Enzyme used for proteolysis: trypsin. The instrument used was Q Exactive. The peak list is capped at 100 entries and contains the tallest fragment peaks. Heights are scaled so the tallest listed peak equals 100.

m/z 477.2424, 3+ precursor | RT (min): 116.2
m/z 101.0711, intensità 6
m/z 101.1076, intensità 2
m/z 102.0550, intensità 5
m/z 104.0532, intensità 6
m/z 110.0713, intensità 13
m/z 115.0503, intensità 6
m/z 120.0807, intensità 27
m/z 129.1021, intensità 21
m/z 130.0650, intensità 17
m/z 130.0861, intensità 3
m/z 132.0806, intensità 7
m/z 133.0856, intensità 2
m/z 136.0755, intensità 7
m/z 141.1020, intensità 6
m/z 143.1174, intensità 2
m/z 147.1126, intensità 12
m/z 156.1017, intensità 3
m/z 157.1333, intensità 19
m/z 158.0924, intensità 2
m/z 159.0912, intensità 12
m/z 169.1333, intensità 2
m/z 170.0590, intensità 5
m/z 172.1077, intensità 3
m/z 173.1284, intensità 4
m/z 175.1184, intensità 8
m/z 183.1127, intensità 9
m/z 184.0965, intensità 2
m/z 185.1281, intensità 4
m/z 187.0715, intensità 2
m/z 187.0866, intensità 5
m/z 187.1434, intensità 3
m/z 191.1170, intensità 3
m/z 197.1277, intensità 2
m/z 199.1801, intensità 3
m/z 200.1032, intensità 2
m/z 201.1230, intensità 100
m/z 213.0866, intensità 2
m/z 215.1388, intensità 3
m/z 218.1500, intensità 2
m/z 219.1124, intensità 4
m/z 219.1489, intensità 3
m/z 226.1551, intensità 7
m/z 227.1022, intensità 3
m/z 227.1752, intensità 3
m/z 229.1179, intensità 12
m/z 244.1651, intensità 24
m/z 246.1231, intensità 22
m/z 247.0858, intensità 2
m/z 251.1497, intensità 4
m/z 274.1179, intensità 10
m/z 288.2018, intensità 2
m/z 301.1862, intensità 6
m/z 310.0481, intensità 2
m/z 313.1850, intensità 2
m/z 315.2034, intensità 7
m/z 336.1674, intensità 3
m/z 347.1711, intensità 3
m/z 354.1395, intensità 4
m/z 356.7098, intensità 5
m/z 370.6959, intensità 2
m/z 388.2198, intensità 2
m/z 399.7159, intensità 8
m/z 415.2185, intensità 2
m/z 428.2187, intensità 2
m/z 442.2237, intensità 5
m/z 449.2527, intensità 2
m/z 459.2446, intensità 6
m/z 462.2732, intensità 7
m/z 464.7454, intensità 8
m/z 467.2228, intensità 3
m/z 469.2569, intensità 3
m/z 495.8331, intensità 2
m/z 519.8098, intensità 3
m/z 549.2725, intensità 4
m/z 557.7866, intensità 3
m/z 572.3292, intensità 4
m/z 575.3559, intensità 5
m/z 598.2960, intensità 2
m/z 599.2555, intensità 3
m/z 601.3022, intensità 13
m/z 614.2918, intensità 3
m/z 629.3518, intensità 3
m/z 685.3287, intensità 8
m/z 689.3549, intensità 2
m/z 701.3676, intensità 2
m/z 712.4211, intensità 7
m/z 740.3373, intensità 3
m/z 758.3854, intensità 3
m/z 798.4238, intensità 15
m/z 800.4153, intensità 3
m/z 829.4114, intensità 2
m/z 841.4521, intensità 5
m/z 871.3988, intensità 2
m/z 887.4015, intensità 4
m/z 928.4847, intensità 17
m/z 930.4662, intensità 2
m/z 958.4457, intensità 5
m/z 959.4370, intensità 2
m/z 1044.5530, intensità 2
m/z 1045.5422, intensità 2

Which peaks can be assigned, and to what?
147.11 y1 +K, 244.17 y2 +P, 315.20 y3 +A, 462.27 y4 +F, 575.36 y5 +L, 712.42 y6 +H, 356.71 y6++, 841.45 y7 +E, 928.48 y8 +S, 464.75 y8++, 557.79 y9++ +W, 601.30 y10++ +S, 229.12 b2 +DL, 129.10 y1-H2O, 130.09 y1-NH3, 226.16 y2-H2O, 549.27 y9-NH3++, 201.12 a2, 191.12 int. FA-CO, 219.11 int. FA, 246.12 int. SW-CO, 251.15 int. HL, 274.12 int. SW, 354.14 int. SEH, 467.22 int. SEHL, 469.26 int. HLFA, 101.11 imm. K, 102.06 imm. E, 110.07 imm. H, 120.08 imm. F, 159.09 imm. W

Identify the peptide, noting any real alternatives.
DLSWSEHLFAPK, 99%

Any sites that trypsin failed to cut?
Count: 0.